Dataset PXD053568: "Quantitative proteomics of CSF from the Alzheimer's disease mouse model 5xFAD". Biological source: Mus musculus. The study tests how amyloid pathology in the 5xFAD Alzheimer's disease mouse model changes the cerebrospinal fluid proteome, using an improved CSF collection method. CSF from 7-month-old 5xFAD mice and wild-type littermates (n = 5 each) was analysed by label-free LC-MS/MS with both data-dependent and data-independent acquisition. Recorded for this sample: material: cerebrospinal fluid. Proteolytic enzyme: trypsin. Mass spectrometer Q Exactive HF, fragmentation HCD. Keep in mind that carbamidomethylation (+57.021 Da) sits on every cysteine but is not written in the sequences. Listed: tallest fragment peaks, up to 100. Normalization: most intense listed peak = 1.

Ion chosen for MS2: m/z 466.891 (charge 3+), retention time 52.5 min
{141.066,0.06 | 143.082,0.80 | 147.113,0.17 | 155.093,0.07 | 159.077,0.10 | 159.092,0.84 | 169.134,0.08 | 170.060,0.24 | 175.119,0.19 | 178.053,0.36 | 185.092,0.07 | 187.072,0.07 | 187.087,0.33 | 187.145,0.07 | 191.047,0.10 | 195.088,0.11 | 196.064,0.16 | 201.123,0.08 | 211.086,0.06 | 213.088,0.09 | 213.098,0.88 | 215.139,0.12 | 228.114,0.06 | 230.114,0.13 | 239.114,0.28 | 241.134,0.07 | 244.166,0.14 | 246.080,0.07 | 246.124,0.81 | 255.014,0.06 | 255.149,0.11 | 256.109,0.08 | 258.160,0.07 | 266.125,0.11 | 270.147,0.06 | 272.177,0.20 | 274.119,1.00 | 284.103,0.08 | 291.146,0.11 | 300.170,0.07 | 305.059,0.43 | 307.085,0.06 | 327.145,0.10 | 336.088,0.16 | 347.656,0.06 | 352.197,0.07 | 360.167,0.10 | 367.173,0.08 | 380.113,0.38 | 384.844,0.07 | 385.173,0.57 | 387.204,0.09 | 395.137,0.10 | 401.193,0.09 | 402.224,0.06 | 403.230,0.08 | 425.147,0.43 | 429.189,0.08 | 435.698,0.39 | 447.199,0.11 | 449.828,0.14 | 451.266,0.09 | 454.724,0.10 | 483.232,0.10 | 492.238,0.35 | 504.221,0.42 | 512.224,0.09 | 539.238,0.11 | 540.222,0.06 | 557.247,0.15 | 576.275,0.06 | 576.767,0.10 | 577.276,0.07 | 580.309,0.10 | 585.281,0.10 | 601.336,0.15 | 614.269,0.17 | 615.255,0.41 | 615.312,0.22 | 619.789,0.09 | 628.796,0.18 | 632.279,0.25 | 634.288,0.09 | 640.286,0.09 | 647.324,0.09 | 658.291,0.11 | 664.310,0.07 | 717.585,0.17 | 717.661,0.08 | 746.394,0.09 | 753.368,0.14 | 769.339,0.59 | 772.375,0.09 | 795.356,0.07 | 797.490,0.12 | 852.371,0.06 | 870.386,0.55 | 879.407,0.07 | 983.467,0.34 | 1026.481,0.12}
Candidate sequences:
#1 AASWLTHQGSFHG (confidence 99%)
Theoretical neutral mass: 1397.6476 Da; Protein match: Complement C4-B (C4b, P01029); Location: 1281-1293; Taxon: Mus musculus; Specificity: one end was not made by the enzyme; Stretches of unproven order: H12-G13
Peak labels:
274.119	internal SW
213.098	y(2)
159.092	Imm-W
246.124	internal SW-CO
143.082	b(2)
769.339	y(7)
385.173	y(7)++
870.386	y(8)
504.221	y(5)
615.255	y(6)-NH3
435.698	y(8)++
492.238	y(9)++
983.467	y(9)
239.114	internal TH
632.279	y(6)
272.177	internal WL-CO
628.796	y(11)++
614.269	y(6)-H2O
230.114	b(3)
215.139	internal LT
195.088	y(2)-H2O
266.125	internal HQ
447.199	y(4)
585.281	y(10)++
576.767	y(10)-NH3++
159.077	internal AS
483.232	y(9)-H2O++
360.167	y(3)
387.204	internal SWL
619.789	y(11)-H2O++
256.109	internal SW-H2O
429.189	y(4)-H2O
367.173	internal THQ
300.170	internal WL
352.197	internal LTH
664.310	y(12)++
187.145	internal LT-CO
141.066	internal AS-H2O
576.275	y(10)-H2O++
852.371	y(8)-H2O